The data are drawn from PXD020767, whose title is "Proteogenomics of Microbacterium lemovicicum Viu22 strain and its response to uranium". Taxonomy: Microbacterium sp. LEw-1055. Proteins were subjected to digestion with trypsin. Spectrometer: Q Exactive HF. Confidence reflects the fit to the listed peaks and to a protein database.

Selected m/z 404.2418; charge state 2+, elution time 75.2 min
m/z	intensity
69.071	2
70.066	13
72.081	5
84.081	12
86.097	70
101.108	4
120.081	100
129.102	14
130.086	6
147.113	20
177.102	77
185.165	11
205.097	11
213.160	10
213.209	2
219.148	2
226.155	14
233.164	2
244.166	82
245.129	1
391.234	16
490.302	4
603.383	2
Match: GFIVFPK
How sure: 99%
Molecular formula: C42H62N8O8; Monoisotopic mass: 806.4691 Da; Precursor error: -0.0 ppm; Cleavages seen: 5 of 6; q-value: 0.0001; Order taken from the database: G1-F2
Interpreted peaks: imm. P at 70.07 | imm. V at 72.08 | imm. K-NH3 at 84.08 | imm. L/I at 86.10 | imm. K at 101.11 | imm. F at 120.08 | y1-H2O+ at 129.10 | y1-NH3+ at 130.09 | y1+ at 147.11 | a2+ at 177.10 | int. IV-CO at 185.17 | b2+ at 205.10 | int. IV at 213.16 | y2-H2O+ at 226.16 | y2+ at 244.17 | int. FP at 245.13 | y3+ at 391.23 | y4+ at 490.30 | y5+ at 603.38